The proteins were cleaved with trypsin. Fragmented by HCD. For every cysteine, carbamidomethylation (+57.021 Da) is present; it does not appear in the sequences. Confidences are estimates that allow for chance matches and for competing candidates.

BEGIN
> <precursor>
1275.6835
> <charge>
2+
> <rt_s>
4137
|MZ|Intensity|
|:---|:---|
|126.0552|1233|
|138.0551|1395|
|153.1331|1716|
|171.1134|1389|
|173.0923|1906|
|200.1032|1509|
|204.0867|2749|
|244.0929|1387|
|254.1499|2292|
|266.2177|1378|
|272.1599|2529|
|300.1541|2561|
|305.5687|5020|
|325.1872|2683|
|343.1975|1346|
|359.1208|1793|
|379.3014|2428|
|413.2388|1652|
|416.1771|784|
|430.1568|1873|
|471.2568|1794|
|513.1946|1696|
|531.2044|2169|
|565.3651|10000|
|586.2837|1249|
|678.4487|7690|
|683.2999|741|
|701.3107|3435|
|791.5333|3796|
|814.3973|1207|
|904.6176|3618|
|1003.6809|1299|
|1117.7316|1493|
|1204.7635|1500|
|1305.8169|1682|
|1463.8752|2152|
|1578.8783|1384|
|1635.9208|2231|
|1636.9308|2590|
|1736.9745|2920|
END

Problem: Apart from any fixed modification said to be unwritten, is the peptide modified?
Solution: Yes, it has a heavy SILAC label on K25.

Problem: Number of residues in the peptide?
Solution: Residue count: 25.

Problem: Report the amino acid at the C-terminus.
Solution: Lysine [K].

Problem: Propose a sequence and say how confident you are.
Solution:
#1 VATAQDDITGDGTTSNVLIIGELLK[Label:13C(6)] (confidence 0.99)

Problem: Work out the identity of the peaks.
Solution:
153.1331	y1
171.1134	b2
173.0923	internal AT
200.1032	internal AQ
244.0929	internal QD
254.1499	b3-H2O
266.2177	y2
272.1599	b3
300.1541	internal IGE
325.1872	b4-H2O
343.1975	b4
359.1208	internal QDD
379.3014	y3
413.2388	internal IIGE
416.1771	internal TAQD
430.1568	internal AQDD
471.2568	b5
565.3651	y5
586.2837	b6
678.4487	y6
683.2999	b7-H2O
701.3107	b7
791.5333	y7
814.3973	b8
904.6176	y8
1003.6809	y9
1117.7316	y10
1204.7635	y11
1305.8169	y12
1463.8752	y14
1635.9208	y16
1636.9308	y16+i
1736.9745	y17